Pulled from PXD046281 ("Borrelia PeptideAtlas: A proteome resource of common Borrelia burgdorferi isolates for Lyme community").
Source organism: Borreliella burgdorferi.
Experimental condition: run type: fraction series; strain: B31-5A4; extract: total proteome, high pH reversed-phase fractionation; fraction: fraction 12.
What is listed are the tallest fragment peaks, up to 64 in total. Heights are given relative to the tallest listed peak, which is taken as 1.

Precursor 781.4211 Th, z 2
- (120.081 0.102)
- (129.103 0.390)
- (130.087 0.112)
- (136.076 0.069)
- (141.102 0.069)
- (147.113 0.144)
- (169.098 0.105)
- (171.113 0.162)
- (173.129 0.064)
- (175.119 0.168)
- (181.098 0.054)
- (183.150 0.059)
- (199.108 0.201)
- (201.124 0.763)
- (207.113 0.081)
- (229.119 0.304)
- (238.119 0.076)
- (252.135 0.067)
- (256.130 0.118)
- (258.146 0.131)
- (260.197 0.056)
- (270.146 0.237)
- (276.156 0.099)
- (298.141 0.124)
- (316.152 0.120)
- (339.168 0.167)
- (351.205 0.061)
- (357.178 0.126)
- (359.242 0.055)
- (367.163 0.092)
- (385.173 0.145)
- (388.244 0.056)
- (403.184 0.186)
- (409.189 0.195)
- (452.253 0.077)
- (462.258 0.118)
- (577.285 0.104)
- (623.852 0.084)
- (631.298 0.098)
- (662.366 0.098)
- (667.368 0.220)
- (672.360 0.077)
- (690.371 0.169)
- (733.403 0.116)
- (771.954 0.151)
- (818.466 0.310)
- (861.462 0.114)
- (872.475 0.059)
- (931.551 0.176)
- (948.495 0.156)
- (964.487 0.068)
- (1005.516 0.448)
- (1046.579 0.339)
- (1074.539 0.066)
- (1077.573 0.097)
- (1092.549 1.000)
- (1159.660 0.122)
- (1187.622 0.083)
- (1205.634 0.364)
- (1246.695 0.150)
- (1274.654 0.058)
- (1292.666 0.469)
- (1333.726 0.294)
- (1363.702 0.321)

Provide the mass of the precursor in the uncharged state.
(m/z − 1.00728) × 2 = 1560.828 Da.

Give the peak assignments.
y1 +K = 147.11, y2 +E = 276.16, y4 +SV = 462.26, y5 +D = 577.29, y6 +I = 690.37, y7 +K = 818.47, y8 +L = 931.55, y9 +N(deam) = 1046.58, y10 +L = 1159.66, y11 +S = 1246.70, y11++ = 623.85, y12 +S = 1333.73, y12++ = 667.37, b2 +DI = 229.12, b3 +S = 316.15, b4 +S = 403.18, b6 +LN(deam) = 631.30, b8 +LK = 872.48, b11 +IDS = 1187.62, y1-H2O = 129.10, y1-NH3 = 130.09, y2-H2O = 258.15, y6-H2O = 672.36, b3-H2O = 298.14, b4-H2O = 385.17, a2 = 201.12

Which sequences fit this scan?
DISSLN(deam)LKIDSVEK
Assignment confidence: 99%

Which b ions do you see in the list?
b2, b3, b4, b6, b8 and b11.

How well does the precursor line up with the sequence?
Taking 781.4196 as the calculated m/z, the error equals +1.9 ppm.

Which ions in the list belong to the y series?
y1, y2, y4, y5, y6, y7, y8, y9, y10, y11 and y12.

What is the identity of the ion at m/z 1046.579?
The peak at m/z 1046.579 is the ion y9, which here means the last 9 residues (NLKIDSVEK), charge 1+.